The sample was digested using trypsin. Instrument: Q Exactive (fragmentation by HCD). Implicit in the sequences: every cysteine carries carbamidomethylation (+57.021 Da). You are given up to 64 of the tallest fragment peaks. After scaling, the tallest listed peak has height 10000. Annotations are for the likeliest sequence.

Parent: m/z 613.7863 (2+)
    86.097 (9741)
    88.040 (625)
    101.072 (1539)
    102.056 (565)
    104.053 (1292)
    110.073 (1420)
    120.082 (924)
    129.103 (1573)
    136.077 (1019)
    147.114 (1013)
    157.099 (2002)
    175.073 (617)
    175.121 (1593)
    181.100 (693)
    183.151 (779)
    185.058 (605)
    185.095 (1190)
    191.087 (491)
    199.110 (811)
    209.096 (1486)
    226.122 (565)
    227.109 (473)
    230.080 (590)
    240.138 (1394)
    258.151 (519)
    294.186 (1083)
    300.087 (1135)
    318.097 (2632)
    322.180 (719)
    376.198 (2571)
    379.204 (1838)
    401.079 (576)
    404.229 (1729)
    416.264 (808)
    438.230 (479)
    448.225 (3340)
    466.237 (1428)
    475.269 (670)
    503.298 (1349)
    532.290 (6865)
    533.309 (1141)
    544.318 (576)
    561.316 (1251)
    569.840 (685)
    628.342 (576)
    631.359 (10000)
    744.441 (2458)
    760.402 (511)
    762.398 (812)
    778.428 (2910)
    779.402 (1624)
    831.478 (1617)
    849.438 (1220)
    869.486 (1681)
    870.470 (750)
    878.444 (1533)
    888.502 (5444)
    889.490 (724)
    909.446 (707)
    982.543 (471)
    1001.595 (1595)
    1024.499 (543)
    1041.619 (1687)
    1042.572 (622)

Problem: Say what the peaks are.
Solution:
Imm-L/I 86.097
a1 88.040
Imm-Q 101.072
Imm-M 104.053
Imm-F 120.082
a2 175.073
y1 175.121
b2-H2O 185.058
b3-H2O 300.087
b3 318.097
y4 416.264
y5 544.318
y6 631.359
y7 778.428
y9 1024.499

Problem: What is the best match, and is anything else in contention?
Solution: DSDMFSQAGLR [99%]

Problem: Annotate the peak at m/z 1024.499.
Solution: m/z 1024.499: y9, the last 9 residues (DMFSQAGLR), charge 1+.